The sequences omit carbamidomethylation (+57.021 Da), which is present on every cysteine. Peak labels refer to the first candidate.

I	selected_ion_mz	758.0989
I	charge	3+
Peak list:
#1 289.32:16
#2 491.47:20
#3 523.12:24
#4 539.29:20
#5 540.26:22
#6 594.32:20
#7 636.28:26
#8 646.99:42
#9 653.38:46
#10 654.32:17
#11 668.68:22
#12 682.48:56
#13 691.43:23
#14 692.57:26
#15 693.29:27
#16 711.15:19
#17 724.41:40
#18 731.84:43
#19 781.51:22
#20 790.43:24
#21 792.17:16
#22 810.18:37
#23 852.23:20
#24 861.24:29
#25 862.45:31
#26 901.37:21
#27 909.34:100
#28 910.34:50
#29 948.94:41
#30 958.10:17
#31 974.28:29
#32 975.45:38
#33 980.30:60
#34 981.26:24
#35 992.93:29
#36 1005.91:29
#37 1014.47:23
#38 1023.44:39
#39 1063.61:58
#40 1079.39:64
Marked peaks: y5 = 539.29 | y6 +N = 653.38 | y7 +A = 724.41 | y8 +Q = 852.23 | y9 +G = 909.34 | y13++ = 646.99 | y15++ +GL = 731.84 | y16++ +V = 781.51 | y21++ = 1023.44 | b10 = 980.30 | b11 +V = 1079.39 | b11++ = 540.26 | b14++ +GNI = 682.48 | b19++ = 948.94 | b20++ +S = 992.93 | b22++ +AA = 1063.61 | y21-H2O++ = 1014.47 | b6-H2O = 594.32 | b7-H2O = 693.29 | b7 or b15++ = 711.15 | b17++ or b8 = 810.18 | y6 M+1 = 654.32 | y9 M+1 = 910.34 | b10 M+1 = 981.26
Plausible peptides:
#1 IINIASVVGLVGNIGQANYSAAK 0.99
PTMs: none
Monoisotopic mass: 2271.2587 Da
Share of listed intensity explained: 70%
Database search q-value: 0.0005
Order not shown by the fragments: N3-V7, G9-L10, G12-I14

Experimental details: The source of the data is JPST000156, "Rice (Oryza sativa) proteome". organism=Oryza sativa. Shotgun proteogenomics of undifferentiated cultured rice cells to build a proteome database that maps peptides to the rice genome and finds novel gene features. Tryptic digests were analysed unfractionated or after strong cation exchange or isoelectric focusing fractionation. Sample details: material: undifferentiated cultured cells; extract: tryptic digest; fraction: IEF fraction 5. The protease used was trypsin. Source instrument: LTQ Orbitrap. Low-resolution MS/MS; allow 0.5 m/z on fragment masses.